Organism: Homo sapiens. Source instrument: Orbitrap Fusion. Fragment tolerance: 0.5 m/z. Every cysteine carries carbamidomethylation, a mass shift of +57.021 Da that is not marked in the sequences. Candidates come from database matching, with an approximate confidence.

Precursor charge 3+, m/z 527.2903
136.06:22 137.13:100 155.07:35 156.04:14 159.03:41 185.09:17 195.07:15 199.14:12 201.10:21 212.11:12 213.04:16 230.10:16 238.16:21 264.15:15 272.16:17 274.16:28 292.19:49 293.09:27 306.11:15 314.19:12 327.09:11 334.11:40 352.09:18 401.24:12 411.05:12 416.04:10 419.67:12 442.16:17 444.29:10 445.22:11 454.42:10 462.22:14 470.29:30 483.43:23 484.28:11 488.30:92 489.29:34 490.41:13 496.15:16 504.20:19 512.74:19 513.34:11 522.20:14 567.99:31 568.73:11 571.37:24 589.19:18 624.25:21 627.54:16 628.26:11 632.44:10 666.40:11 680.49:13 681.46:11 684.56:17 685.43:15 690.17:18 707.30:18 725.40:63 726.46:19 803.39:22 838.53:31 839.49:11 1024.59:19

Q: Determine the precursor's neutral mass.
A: 1578.849 Da, the result of (m/z minus 1.00728) times 3.

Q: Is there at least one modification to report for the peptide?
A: Yes, a heavy SILAC label on K9 and a heavy SILAC label on K13.

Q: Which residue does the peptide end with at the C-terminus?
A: The residue is lysine (K).

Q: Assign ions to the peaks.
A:
137.13 → y1-H2O
155.07 → y1
159.03 → imm. W
195.07 → b2-NH3
212.11 → b2
274.16 → y2-H2O
292.19 → y2
327.09 → b3
488.30 → y4
489.29 → y4+i
512.74 → y8²⁺
567.99 → y9-H2O²⁺
624.25 → y5
627.54 → y10²⁺
725.40 → y6
726.46 → y6+i
838.53 → y7
839.49 → y7+i
1024.59 → y8

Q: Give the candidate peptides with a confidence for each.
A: NPDTQWITK(+8)PVHK(+8)
Conf.: confident, 99%